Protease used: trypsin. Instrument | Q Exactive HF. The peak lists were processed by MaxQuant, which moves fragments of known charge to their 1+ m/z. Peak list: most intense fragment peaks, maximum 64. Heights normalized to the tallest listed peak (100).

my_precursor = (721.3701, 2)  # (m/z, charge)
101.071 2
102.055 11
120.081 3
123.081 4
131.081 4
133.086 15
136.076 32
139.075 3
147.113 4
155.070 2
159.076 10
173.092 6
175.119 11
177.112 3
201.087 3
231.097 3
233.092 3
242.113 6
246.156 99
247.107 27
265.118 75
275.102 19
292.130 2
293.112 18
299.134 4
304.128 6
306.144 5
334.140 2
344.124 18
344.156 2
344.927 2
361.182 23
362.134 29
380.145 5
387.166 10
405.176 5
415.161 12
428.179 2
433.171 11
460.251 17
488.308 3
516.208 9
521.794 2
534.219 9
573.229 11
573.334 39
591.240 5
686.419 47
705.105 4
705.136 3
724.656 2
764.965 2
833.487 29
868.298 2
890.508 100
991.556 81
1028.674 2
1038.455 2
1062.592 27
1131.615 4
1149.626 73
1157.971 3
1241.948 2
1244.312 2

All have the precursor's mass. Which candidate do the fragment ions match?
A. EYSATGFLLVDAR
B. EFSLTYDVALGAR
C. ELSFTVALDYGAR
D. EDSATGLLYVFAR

EYSATGFLLVDAR, choice A.

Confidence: 99%
Annotation: 175.119 y1; 246.156 y2; 361.182 y3; 460.251 y4; 573.334 y5; 686.419 y6; 833.487 y7; 890.508 y8; 991.556 y9; 1062.592 y10; 1149.626 y11; 293.112 b2; 380.145 b3; 344.156 y3-NH3; 1131.615 y11-H2O; 275.102 b2-H2O; 362.134 b3-H2O; 433.171 b4-H2O; 534.219 b5-H2O; 591.240 b6-H2O; 102.055 a1; 265.118 a2; 131.081 int. SA-CO; 159.076 int. SA; 173.092 int. AT; 306.144 int. TGF; 120.081 F immonium; 136.076 Y immonium